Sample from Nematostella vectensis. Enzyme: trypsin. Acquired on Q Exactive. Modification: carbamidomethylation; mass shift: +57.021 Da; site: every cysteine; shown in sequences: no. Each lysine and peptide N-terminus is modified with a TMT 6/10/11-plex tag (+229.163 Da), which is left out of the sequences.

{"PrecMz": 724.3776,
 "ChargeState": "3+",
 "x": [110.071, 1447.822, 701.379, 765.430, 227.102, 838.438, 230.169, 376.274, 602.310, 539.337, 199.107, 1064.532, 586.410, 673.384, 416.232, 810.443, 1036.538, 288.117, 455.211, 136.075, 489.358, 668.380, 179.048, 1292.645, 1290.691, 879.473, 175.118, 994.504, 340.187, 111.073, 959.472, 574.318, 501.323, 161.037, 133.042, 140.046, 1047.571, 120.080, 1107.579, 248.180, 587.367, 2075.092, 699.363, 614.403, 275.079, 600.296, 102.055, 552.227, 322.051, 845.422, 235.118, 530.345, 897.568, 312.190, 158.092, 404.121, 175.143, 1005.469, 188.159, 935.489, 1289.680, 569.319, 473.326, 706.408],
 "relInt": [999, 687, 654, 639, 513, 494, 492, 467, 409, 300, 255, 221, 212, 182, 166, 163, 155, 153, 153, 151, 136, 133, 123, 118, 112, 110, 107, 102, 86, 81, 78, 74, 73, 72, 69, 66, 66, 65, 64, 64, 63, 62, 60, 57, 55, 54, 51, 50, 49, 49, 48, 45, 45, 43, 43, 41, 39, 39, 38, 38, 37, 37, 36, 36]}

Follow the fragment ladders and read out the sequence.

The neutral mass of the precursor (m/z 724.3776, 3+) is 2170.111 Da.

y ladder as read from the C-terminus, with water plus a proton (19.018) as the base:
y1 376.274: +357.256 = K(+229.16)
y2 539.337: +163.063 = Y
y3 668.380: +129.043 = E
y4 765.430: +97.050 = P
y5 879.473: +114.043 = N
y6 994.504: +115.031 = D
y7 1107.579: +113.075 = L/I
Remaining mass between the last y ion and MH+: 1063.54 = an unread stretch

Stepping through the b ions from the N-terminus, beginning from a proton (1.007):
b ion 416.232: +415.225 = possibly W, or A + D, or E + G, after taking off the terminal +229.16 (order not shown)
b ion 602.310: +186.078 = W
b ion 701.379: +99.069 = V
b ion 838.438: +137.059 = H
b ion 935.489: +97.051 = P
b ion 1064.532: +129.043 = E
b ion 1292.645: +228.113 = possibly D + L/I, or E + V, or M + P (order not shown)

The steps fix [415.225]WVHPELDNPEYK, where a mass stands for residues that they leave open. Each L may be isoleucine.

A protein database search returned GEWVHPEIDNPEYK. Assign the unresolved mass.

415.225 Da is [TMT6plex]-GE, whose residues add up to 415.227.
The peptide's calculated mass is 2170.110 Da.

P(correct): 99%
Fragment annotation:
- imm(E), 102.06
- imm(H), 110.07
- imm(H)+i, 111.07
- imm(Y), 136.08
- internal PE-CO, 199.11
- internal PE, 227.10
- tag ion, 230.17
- internal HP, 235.12
- internal PEI, 340.19
- y1, 376.27
- b2, 416.23
- internal PEID, 455.21
- y2, 539.34
- a3, 574.32
- b3, 602.31
- y3, 668.38
- a4, 673.38
- b4, 701.38
- y4, 765.43
- a5, 810.44
- b5, 838.44
- y5, 879.47
- b6, 935.49
- y6, 994.50
- a7, 1036.54
- b7, 1064.53
- y7, 1107.58
- b9, 1292.65